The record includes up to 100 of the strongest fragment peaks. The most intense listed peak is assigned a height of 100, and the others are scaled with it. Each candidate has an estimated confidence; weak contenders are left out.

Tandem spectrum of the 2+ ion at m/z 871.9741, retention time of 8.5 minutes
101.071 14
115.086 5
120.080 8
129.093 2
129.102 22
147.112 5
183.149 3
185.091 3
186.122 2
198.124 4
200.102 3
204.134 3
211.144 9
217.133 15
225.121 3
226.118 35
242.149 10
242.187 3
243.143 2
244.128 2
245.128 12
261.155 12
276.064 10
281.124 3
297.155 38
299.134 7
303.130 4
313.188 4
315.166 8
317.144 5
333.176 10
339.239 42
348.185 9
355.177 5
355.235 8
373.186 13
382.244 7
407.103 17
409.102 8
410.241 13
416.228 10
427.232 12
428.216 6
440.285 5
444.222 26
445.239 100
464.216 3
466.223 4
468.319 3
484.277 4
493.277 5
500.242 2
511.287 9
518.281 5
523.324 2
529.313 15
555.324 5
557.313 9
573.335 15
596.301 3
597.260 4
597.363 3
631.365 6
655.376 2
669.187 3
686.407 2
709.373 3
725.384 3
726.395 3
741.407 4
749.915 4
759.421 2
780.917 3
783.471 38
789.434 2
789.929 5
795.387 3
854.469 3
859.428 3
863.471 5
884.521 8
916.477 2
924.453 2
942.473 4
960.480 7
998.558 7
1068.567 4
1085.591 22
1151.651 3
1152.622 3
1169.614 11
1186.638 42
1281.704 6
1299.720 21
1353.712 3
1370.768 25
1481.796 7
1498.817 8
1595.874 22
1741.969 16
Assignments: y_1 +K = 147.112, y_2 +N = 261.155, y_3 +S = 348.185, y_4 +P = 445.239, y_5 +K = 573.335, y_7 +PL = 783.471, y_8 +T = 884.521, y_9 +N = 998.558, y_10 +S = 1085.591, y_11 +T = 1186.638, y_12 +L = 1299.720, y_13 +A = 1370.768, y_14 +Q = 1498.817, y_14^2 = 749.915, y_15 +P = 1595.874, b_2 +FP = 245.128, b_3 +Q = 373.186, b_4 +A = 444.222, b_5 +L = 557.313, b_8 +TSN = 859.428, b_9 +T = 960.480, y_1-18 = 129.102, y_2-18 = 243.143, y_2-17 = 244.128, y_4-18 = 427.232, y_4-17 = 428.216, y_5-18 = 555.324, y_10-17 = 1068.567, y_11-17 = 1169.614, y_14-17 = 1481.796, y_14-17^2 = 741.407, y_15-18^2 = 789.434, b_3-18 = 355.177, b_9-18 = 942.473, a_2 = 217.133, a_4 = 416.228, a_5 = 529.313, int. PL-28 = 183.149, int. PS = 185.091, int. PQ-28 = 198.124, int. QA = 200.102, int. PL = 211.144, int. PQ = 226.118, int. LK = 242.187, int. PSN-18 = 281.124, int. PQA = 297.155, int. PSN = 299.134, int. TSN = 303.130, int. QAL = 313.188, int. PLK = 339.239, int. PQAL = 410.241, int. TPLK = 440.285, int. PQALT = 511.287, int. PLKPS = 523.324, imm. Q = 101.071, imm. F = 120.080
Leading candidate: FPQALTSNTPLKPSNK (secure)
Chemical formula: C78H127N21O24 | Theoretical neutral mass: 1741.9363 Da | Bonds covered: 14 of 15 | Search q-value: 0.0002 | Measured neutral mass: 1741.934 Da | Residues whose order the peaks leave open: P10-L11

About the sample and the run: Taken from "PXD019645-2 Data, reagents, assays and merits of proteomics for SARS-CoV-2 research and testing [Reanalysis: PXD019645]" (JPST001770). Digestion: trypsin. Instrument of acquisition: Orbitrap Fusion Lumos.